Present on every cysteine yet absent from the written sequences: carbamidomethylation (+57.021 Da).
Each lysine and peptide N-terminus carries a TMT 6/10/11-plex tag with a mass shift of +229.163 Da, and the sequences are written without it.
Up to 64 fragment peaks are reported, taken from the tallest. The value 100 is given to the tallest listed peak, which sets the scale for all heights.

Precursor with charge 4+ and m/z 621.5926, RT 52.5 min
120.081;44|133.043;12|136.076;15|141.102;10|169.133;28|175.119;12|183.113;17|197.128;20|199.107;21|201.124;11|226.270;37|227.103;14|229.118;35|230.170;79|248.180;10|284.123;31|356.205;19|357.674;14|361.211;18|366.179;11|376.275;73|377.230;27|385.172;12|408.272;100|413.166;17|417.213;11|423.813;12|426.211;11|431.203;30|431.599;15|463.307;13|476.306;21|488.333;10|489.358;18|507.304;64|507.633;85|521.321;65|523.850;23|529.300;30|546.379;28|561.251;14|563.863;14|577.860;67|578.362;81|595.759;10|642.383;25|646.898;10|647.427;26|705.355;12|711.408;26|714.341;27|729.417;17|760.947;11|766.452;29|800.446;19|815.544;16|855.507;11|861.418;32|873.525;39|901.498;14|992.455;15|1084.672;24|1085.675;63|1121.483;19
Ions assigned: 376.275 [y1], 489.358 [y2], 546.379 [y3], 647.427 [y4], 873.525 [y6], 361.211 [b1], 529.300 [b3], 642.383 [b4], 729.417 [b5], 800.446 [b6], 901.498 [b7], 855.507 [y6-H2O], 711.408 [b5-H2O], 230.170 [whole tag]
Rank 1: MPALSATPVPADETPETGLK (confidence 99%)
Mods: only the fixed ones | Cleavages seen: 11 of 19 | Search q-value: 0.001 | From protein: Protein AF-17 (MLLT6, P55198) | Location: 445-464 | Neutral mass: 2482.341 Da

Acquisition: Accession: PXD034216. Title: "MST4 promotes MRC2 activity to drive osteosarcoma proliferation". Biological source: Homo sapiens. Sample conditions: strain: SaOS-2; material: osteosarcoma cells; tmt mix: MST4 overexpression and empty vector control, three replicates each. The proteins had been digested by trypsin. Fragmentation: HCD; instrument: Orbitrap Fusion.